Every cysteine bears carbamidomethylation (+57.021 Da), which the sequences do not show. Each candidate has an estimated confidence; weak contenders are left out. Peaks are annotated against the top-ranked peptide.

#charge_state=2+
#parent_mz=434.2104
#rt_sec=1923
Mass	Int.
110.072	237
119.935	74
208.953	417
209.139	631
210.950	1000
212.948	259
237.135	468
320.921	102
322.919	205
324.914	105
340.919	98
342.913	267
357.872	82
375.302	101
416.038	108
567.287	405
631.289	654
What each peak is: 631.29 is y5 | 237.14 is b2 +HV | 567.29 is y5-CH4SO | 209.14 is a2 | 110.07 is immonium H
Best hit: HVPDM(+15.99)PR
Certainty: 60%
Observed mass: 866.406 Da

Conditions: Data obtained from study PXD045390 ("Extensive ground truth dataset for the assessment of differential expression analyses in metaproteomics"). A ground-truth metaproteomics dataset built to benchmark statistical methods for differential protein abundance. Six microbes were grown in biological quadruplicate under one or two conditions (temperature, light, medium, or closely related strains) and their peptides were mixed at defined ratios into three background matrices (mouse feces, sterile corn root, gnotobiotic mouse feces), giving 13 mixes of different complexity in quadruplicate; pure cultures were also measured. Cleaved with trypsin. The peptide ions were fragmented by HCD; the mass spectrometer was Orbitrap Exploris 480.